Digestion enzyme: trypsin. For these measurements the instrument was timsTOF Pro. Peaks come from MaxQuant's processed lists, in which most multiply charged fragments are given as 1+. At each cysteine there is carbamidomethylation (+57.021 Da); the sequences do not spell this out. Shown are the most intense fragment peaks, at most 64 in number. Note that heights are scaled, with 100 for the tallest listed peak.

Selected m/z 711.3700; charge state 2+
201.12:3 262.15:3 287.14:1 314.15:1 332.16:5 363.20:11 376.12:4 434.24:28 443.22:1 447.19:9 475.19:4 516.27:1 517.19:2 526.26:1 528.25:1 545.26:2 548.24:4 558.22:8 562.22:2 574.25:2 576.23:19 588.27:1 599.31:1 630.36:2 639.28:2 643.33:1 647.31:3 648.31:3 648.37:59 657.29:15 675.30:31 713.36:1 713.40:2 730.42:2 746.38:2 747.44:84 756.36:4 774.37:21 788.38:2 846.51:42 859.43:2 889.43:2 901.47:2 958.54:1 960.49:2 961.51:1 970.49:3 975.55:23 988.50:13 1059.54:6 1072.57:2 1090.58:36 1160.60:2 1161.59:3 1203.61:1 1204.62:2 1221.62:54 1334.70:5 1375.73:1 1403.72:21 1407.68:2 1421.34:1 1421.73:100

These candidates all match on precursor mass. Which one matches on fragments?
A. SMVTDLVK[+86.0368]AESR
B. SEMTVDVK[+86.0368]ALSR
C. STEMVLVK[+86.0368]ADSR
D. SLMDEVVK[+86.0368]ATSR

Answer D: SLMDEVVK[+86.0368]ATSR.

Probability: 0.90
Peak assignments:
1421.73 p
747.44 y6
648.37 y5
1221.62 y10
846.51 y7
1090.58 y9
675.30 b6
434.24 y4
975.55 y8
774.37 b7
576.23 b5
657.29 b6-H2O
988.50 b8
363.20 y3
447.19 b4
558.22 b5-H2O
1059.54 b9
1334.70 y11
332.16 b3
475.19 int. MDEV
376.12 int. MDE
756.36 b7-H2O
548.24 a5
201.12 b2
262.15 y2
970.49 b8-H2O
647.31 a6
630.36 y5-H2O
746.38 a7
1072.57 y9-H2O
1160.60 b10
443.22 int. DEVV
314.15 b3-H2O
1203.61 y10-H2O